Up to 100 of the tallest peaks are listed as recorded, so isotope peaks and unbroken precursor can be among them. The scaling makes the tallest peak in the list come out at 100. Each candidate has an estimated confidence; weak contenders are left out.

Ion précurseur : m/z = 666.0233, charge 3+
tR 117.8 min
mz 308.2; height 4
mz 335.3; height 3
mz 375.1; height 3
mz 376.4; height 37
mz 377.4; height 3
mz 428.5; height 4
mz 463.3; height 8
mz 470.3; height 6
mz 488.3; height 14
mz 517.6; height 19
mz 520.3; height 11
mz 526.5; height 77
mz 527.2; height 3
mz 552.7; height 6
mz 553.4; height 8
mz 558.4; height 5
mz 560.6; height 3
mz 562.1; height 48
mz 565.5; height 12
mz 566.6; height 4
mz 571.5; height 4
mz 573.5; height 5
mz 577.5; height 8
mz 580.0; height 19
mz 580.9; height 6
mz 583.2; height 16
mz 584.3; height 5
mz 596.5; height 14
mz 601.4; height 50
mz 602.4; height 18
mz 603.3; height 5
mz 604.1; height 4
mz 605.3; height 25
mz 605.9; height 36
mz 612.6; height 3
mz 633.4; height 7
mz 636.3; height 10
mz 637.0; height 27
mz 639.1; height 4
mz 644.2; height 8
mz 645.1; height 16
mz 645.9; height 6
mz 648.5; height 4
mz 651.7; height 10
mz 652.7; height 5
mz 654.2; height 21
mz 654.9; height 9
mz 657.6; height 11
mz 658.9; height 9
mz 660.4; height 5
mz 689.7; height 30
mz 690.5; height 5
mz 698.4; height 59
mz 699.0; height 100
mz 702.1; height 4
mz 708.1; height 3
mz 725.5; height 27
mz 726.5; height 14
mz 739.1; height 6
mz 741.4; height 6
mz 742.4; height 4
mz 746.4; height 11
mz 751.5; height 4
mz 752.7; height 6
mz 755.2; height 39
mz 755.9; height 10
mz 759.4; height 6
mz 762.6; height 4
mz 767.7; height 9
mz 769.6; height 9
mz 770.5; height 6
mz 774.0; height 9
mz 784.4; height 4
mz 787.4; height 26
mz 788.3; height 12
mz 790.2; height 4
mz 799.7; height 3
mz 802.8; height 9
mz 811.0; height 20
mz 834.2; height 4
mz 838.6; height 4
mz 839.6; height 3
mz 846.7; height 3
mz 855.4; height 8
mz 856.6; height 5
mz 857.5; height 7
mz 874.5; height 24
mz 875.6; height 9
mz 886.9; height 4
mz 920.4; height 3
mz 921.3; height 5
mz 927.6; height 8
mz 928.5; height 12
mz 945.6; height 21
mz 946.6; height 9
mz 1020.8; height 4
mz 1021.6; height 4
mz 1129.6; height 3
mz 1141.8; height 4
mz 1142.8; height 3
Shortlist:
- STVSLIWSAPVYDGGSK(tmt) (confidence 99%)
Modified residues: a TMT 6/10/11-plex tag on K17 | Formula: C88[13C]4H143N20[15N]O28 | Monoisotopic mass: 1995.0516 Da | Mass error: -1.8 ppm | Matched intensity: 45% | Source protein: Titin (Ttn, A2ASS6) | Organism: Mus musculus | Order not fixed by the main ion series: S1-L5, P10-V11, Y12-D13
Assignments: y8²⁺ (526.5); y11²⁺ (698.4); b6 (601.4); y9²⁺ (562.1); y12²⁺ (755.2); y1 (376.4); b7 (787.4); y10²⁺ (605.3); b8 (874.5); b9 (945.6); b16²⁺ (811.0); b6 isotope (602.4); y10-H2O²⁺ (596.5); b5 (488.3); b7 isotope (788.3); y3 (520.3); b8 isotope (875.6); b9 isotope (946.6); b15²⁺ (767.7); y2 (463.3); y4 (577.5); y6 (855.4); b5-H2O (470.3); y6 isotope (856.6); b11 (1141.8); y1 isotope (377.4); b11 isotope (1142.8)

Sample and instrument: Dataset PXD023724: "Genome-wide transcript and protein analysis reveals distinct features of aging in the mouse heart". Sample source (organism): Mus musculus. The sample: strain: Diversity Outbred; material: heart; mixed in run: 10 mice of ages 6, 12 and 18 months, both sexes. Cleaved with trypsin. These are CID spectra acquired on Orbitrap Fusion. Low-resolution MS/MS; allow 0.5 m/z on fragment masses.